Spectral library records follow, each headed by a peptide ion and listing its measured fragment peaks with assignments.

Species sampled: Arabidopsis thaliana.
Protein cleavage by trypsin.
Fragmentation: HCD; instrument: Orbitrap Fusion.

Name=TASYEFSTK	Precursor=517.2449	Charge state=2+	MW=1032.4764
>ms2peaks
peak 101.070 17, peak 145.097 100 "a2", peak 152.972 11,
peak 173.092 52 "b2", peak 181.630 41, peak 186.058 12,
peak 223.107 15, peak 335.192 20 "y3", peak 482.258 29 "y4",
peak 611.301 25 "y5", peak 774.369 25 "y6", peak 861.399 90 "y7",
peak 1007.268 14
Chance of being right: 0.99

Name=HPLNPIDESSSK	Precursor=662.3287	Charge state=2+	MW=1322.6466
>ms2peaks
peak 92.657 2, peak 94.479 2, peak 94.728 2,
peak 109.256 3, peak 110.071 16 "immonium H", peak 122.325 3,
peak 129.102 6 "y1-H2O", peak 130.086 3 "y1-NH3", peak 132.698 3,
peak 136.721 3, peak 180.290 5, peak 181.622 10,
peak 183.149 10 "PL-CO internal", peak 210.194 4, peak 211.145 6 "PL internal",
peak 234.144 10 "y2", peak 235.119 41 "b2", peak 242.240 4,
peak 246.684 4, peak 262.118 8, peak 265.770 5,
peak 283.944 5, peak 301.187 14, peak 321.180 6 "y3",
peak 325.188 10 "PLN internal", peak 330.193 20 "b3-H2O", peak 502.630 4,
peak 522.148 5, peak 537.250 16 "y5", peak 593.801 16 "y11 2+",
peak 644.316 5, peak 652.282 8 "y6", peak 653.326 100 "p-H2O 2+",
peak 769.398 9 "b7-H2O", peak 862.415 30 "y8", peak 976.460 18 "y9",
peak 1068.550 6, peak 1089.535 18 "y10", peak 1186.594 13 "y11"
Chance of being right: 0.99

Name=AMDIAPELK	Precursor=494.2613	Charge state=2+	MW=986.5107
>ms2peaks
peak 82.065 5, peak 86.096 36 "immonium L/I", peak 104.053 20 "immonium M",
peak 120.080 14, peak 127.086 100, peak 127.097 5,
peak 129.102 13 "y1-H2O", peak 130.086 5 "y1-NH3", peak 143.118 26,
peak 147.112 10 "y1", peak 171.113 5, peak 175.090 87 "a2",
peak 181.621 5, peak 181.640 5, peak 201.123 14 "DI-CO internal",
peak 203.085 28 "b2", peak 227.103 20 "PE internal", peak 229.118 8 "DI internal",
peak 247.075 13 "MD internal", peak 260.197 27 "y2", peak 298.141 7 "APE internal",
peak 300.155 4 "DIA internal", peak 318.112 28 "b3", peak 340.188 15 "PEL internal",
peak 347.227 4, peak 383.231 4, peak 389.241 4 "y3",
peak 411.222 6 "IAPE internal", peak 486.293 70 "y4", peak 526.249 5,
peak 539.319 5 "y5-H2O", peak 557.330 48 "y5", peak 575.360 4,
peak 602.388 5, peak 603.396 6, peak 670.415 16 "y6",
peak 704.404 6, peak 767.444 4, peak 785.442 72 "y7",
peak 817.486 12
Chance of being right: 0.99

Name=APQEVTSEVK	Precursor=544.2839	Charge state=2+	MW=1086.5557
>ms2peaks
peak 84.045 9 "immonium E-H2O", peak 84.082 4 "immonium K-NH3", peak 101.072 17 "immonium Q",
peak 115.088 4, peak 129.104 8 "y1-H2O", peak 130.088 8 "y1-NH3",
peak 141.104 27 "a2", peak 147.115 19 "y1", peak 169.099 17 "b2",
peak 198.126 4 "PQ-CO internal", peak 226.122 18 "PQ internal", peak 246.185 24 "y2",
peak 297.161 3 "b3", peak 355.167 12 "PQE internal", peak 417.204 4 "EVTS internal",
peak 426.205 7 "b4", peak 441.206 5, peak 451.242 15 "y8-H2O 2+",
peak 454.237 8 "PQEV internal", peak 460.248 3 "y8 2+", peak 462.263 11 "y4",
peak 499.771 3 "y9-H2O 2+", peak 500.262 21 "y9-NH3 2+", peak 502.282 4,
peak 508.685 3, peak 508.775 100 "y9 2+", peak 525.274 4 "b5",
peak 528.240 4, peak 563.313 25 "y5", peak 573.319 7,
peak 656.300 4, peak 662.383 25 "y6", peak 759.402 8,
peak 771.364 4, peak 773.411 5 "y7-H2O", peak 791.428 46 "y7",
peak 901.479 4 "y8-H2O", peak 902.462 18 "y8-NH3", peak 919.488 35 "y8",
peak 1016.540 4 "y9"
Chance of being right: 0.99